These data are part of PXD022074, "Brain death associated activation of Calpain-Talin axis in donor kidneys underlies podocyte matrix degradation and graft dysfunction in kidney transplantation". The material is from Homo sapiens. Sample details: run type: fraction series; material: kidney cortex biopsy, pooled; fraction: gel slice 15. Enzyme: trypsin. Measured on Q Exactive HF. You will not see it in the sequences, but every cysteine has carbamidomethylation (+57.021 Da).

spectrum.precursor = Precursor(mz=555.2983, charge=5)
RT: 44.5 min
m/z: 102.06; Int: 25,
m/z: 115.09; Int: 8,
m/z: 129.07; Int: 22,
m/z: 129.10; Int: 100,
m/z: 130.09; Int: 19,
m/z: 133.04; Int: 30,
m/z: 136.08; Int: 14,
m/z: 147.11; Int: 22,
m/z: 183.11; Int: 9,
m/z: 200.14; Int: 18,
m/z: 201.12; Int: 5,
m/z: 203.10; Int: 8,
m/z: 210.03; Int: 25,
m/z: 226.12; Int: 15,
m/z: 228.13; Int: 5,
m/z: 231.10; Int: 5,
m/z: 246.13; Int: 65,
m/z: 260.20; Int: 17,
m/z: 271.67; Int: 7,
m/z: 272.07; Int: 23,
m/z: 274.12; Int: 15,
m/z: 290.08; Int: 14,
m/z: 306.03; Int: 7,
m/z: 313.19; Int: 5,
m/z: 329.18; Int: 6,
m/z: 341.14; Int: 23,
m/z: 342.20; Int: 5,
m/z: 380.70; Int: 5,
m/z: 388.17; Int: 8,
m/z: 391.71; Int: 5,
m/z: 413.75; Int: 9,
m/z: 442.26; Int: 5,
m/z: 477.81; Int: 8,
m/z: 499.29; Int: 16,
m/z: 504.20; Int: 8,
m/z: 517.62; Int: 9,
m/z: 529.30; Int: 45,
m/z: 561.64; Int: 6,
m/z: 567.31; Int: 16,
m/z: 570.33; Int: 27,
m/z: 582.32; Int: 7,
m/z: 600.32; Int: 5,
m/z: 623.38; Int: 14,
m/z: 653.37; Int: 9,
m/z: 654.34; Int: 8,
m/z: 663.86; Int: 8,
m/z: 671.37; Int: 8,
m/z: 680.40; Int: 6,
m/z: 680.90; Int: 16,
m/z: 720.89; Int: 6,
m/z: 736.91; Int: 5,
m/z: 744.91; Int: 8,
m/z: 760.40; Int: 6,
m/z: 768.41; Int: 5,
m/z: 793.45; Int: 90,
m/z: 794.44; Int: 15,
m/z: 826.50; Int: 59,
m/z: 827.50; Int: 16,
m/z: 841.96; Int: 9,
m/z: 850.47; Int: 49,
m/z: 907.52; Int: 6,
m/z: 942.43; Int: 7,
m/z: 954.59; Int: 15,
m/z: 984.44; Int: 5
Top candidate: AKELGATECINPQDYKKPIQEVLK
Match confidence: very high
Lower-ranked matches: n/a
Elemental formula: C122H202N32O39S; Explained intensity: 82%; Cleavages seen: 14 of 23; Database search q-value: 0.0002; Measured neutral mass: 2771.455 Da; Stretches of unproven order: A1-K2, E8-I10, P12-Q13, Y15-K16, P18-V22
Peak identities:
129.10	y1-H2O
793.45	y13 2+
246.13	CI-CO internal
826.50	y7
850.47	y14 2+
529.30	y13 3+
133.04	Imm-C(cam)
570.33	b6
102.06	Imm-E
341.14	PQD internal
272.07	EC-H2O internal
147.11	y1
129.07	GA internal
130.09	y1-NH3
200.14	b2
260.20	y2
499.29	b5
567.31	y14 3+
680.90	y11 2+
226.12	PQ internal
274.12	CI internal
623.38	y10 2+
290.08	EC internal
136.08	Imm-Y
183.11	b2-NH3
653.37	b7-H2O
841.96	y14-NH3 2+
413.75	y7 2+
671.37	b7
477.81	y8 2+
203.10	TE-CO internal
654.34	b7-NH3
388.17	CIN internal
942.43	b9-H2O
329.18	b3
680.40	PIQEVL internal
760.40	PQDYKK internal
231.10	TE internal
442.26	b4
228.13	IN internal
391.71	b8-H2O 2+